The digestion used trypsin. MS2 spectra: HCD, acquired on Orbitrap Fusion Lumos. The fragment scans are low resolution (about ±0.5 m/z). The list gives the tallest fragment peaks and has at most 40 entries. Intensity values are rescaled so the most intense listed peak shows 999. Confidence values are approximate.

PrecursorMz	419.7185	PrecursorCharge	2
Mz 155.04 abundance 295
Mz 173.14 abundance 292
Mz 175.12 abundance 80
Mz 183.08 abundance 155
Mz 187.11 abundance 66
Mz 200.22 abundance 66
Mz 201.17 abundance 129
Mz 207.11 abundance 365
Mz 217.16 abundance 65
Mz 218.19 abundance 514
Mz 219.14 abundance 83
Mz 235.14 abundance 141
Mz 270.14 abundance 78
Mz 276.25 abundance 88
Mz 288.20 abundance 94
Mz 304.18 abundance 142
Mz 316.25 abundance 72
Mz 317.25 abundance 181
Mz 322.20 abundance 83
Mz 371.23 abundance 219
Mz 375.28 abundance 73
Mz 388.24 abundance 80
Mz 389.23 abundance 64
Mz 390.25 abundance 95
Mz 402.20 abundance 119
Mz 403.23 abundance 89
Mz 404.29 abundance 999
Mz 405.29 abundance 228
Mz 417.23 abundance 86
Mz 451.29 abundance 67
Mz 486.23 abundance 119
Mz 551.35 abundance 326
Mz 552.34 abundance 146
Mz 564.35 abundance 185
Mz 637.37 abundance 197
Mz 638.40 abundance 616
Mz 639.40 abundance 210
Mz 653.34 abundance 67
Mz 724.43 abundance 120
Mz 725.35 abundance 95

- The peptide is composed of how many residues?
  It contains 8 residues.

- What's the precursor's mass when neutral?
  837.422 Da, obtained as 2 × (m/z − 1.00728).

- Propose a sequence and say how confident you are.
  EASFSVAK
P(correct): 99%

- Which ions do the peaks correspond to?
  m/z 218.19: y2
m/z 317.25: y3
m/z 404.29: y4
m/z 551.35: y5
m/z 276.25: y5^2+
m/z 638.40: y6
m/z 201.17: b2
m/z 288.20: b3
m/z 200.22: y2-18
m/z 183.08: b2-18
m/z 270.14: b3-18
m/z 417.23: b4-18
m/z 173.14: a2
m/z 405.29: y4 13C
m/z 552.34: y5 13C
m/z 639.40: y6 13C

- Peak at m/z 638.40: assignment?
  The ion y6 accounts for m/z 638.40: the last 6 residues (SFSVAK), charge 1+.

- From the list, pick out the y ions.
  y2, y3, y4, y5 and y6.